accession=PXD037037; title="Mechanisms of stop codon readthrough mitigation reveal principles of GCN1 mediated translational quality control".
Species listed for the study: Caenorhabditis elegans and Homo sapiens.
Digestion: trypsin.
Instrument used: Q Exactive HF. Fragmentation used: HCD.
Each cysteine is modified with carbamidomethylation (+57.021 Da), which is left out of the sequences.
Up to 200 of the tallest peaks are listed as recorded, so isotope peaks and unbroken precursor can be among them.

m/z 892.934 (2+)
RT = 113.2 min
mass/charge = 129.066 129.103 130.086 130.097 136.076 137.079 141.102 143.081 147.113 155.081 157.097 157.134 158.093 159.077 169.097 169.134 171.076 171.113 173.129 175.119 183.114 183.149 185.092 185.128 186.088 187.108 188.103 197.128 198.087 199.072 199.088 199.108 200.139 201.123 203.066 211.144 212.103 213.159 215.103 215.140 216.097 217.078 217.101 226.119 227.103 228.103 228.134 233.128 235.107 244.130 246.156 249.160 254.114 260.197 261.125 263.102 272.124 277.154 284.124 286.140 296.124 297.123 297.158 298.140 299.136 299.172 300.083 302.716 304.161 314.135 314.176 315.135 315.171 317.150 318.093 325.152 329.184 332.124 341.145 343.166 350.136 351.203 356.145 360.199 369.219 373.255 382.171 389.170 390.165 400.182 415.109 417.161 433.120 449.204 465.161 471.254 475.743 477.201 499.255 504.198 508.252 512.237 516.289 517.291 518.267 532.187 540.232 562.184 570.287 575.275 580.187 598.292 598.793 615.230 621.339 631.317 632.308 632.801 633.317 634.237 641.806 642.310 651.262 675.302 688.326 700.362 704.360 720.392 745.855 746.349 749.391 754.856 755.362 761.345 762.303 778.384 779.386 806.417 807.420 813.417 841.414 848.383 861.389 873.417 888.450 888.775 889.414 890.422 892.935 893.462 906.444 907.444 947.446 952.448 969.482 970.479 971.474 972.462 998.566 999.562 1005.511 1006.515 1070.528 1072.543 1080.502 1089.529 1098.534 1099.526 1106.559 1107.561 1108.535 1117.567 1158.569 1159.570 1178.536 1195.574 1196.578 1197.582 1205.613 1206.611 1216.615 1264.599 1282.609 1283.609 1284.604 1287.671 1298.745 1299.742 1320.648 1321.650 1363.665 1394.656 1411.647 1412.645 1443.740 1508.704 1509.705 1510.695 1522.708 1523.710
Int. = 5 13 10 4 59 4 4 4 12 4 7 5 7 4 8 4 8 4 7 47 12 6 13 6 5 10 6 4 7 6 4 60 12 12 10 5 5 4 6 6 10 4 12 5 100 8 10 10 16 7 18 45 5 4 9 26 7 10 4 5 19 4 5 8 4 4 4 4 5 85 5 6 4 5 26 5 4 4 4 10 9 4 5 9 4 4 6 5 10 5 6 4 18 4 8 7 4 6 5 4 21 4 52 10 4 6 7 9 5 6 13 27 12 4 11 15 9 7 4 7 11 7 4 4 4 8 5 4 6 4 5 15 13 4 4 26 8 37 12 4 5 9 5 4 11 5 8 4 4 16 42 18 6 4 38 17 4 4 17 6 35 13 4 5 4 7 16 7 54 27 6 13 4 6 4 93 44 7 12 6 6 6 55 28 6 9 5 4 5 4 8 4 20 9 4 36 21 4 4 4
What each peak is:
| m/z | ion |
|---|---|
| 175.119 | y_1 |
| 304.161 | y_2 |
| 508.252 | y_4 |
| 621.339 | y_5 |
| 749.391 | y_6 |
| 806.417 | y_7 |
| 969.482 | y_8 |
| 1195.574 | y_10 |
| 598.292 | y_10(2+) |
| 1282.609 | y_11 |
| 641.806 | y_11(2+) |
| 1411.647 | y_12 |
| 1508.704 | y_13 |
| 754.856 | y_13(2+) |
| 277.154 | b_2 |
| 158.093 | y_1-NH3 |
| 952.448 | y_8-NH3 |
| 1264.599 | y_11-H2O |
| 632.801 | y_11-H2O(2+) |
| 745.855 | y_13-H2O(2+) |
| 249.160 | a_2 |
| 892.935 | p(2+) |
| 296.124 | internal PES-H2O |
| 299.172 | internal GQL |
| 314.135 | internal PES |
| 390.165 | internal YPE |
| 477.201 | internal YPES |
| 540.232 | internal PESPE |
| 136.076 | Y immonium |
| 137.079 | Y immonium 13C |
| 315.135 | internal PES 13C |
| 598.793 | y_10(2+) 13C |
| 642.310 | y_11(2+) 13C |
| 755.362 | y_13(2+) 13C |
| 807.420 | y_7 13C |
| 970.479 | y_8 13C |
| 971.474 | y_8 13C2 |
| 1196.578 | y_10 13C |
| 1197.582 | y_10 13C2 |
| 1283.609 | y_11 13C |
| 1284.604 | y_11 13C2 |
| 1412.645 | y_12 13C |
| 1509.705 | y_13 13C |
| 1510.695 | y_13 13C2 |
Rank 1: LYPESPEYGQLGFER, 0.99
Modifications: none
Calculated monoisotopic mass: 1783.8417 Da
Intensity explained: 38%
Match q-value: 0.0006
Source protein: Luc7-like protein 3 (luc-7l3, Q8ITY5)
Residues: 71-85
Protein's organism: Caenorhabditis elegans
Measured neutral mass: 1783.853 Da
Order not fixed by the main ion series: L1-Y2, P6-E7, G12-F13
Likely also present: FDSDDVTVQFDGVNAR (2+), giving y_2 246.156, b_2 263.102, b_3 350.136, y_3 360.199, b_4 465.161, y_5 516.289, b_5 580.187, y_6 631.317, y_7 778.384, y_8 906.444, y_9 1005.511, y_10 1106.559, y_14 1522.708